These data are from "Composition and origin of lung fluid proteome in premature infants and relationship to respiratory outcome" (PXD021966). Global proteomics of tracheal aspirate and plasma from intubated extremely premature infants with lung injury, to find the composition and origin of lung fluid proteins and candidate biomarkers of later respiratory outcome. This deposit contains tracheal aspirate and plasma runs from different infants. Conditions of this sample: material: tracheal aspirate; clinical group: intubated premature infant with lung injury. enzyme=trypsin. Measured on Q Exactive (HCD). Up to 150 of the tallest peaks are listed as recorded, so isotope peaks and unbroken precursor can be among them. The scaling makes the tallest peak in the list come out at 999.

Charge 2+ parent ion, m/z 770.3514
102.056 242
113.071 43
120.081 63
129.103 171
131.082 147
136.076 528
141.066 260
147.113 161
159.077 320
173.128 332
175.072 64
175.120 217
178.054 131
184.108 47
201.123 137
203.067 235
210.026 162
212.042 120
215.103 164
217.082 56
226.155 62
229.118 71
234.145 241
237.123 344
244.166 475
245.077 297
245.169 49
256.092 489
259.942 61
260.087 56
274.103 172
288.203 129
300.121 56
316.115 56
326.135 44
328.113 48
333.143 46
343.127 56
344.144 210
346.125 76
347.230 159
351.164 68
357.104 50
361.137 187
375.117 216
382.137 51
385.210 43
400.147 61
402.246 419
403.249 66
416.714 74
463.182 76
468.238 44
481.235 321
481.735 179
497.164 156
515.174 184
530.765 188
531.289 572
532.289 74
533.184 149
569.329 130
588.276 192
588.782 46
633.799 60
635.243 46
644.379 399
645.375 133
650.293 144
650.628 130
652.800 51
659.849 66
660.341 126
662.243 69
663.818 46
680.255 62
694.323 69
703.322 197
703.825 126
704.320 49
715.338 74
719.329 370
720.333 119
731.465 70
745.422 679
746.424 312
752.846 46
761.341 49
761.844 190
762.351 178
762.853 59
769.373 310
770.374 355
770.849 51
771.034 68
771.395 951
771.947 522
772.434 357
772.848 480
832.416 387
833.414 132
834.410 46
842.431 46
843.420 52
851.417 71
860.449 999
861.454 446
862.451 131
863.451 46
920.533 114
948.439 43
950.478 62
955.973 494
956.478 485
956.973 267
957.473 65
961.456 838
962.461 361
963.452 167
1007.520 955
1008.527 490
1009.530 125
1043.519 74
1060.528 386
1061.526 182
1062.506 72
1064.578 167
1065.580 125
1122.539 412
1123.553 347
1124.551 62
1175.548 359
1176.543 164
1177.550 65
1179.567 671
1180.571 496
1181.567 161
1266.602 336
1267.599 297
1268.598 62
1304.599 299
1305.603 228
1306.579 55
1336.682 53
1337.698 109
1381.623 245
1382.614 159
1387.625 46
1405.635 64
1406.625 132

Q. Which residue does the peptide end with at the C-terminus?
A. Arginine (R)

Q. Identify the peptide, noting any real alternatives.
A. {"GTDSGDFDTLENLR": "99%"}

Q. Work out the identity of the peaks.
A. 860.45 y7 | 1007.52 y8 | 745.42 y6 | 1179.57 y10 | 531.29 y4 | 1180.57 y10 iso1 | 1008.53 y8 iso1 | 256.09 b3-H2O | 861.45 y7 iso1 | 402.25 y3 | 1122.54 y9 | 644.38 y5 | 1266.60 y11 | 159.08 b2 | 746.42 y6 iso1 | 1267.60 y11 iso1 | 141.07 b2-H2O | 1381.62 y12 | 102.06 imm(E) | 203.07 int DS | 175.12 y1 | 375.12 int DSGD | 761.84 parent-NH3 2+ | 361.14 b4 | 515.17 b6-H2O | 762.35 parent-NH3 2+ iso1 | 274.10 b3 | 1181.57 y10 iso2 | 533.18 b6 | 131.08 a2 | 862.45 y7 iso2 | 288.20 y2 | 1009.53 y8 iso2 | 532.29 y4 iso1 | 662.24 b7-H2O | 403.25 y3 iso1 | 175.07 int DS-CO | 120.08 imm(F) | 680.26 b7 | 1268.60 y11 iso2 | 400.15 b5-H2O | 633.80 y11 2+ | 762.85 parent-NH3 2+ iso2 | 217.08 int TD | 260.09 int DSG | 343.13 b4-H2O | 843.42 y7-NH3 | 761.34 parent-H2O 2+ | 842.43 y7-H2O | 863.45 y7 iso3 | 333.14 a4

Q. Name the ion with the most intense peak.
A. The peak at m/z 860.449 belongs to y7, i.e. the last 7 residues (DTLENLR), charge 1+.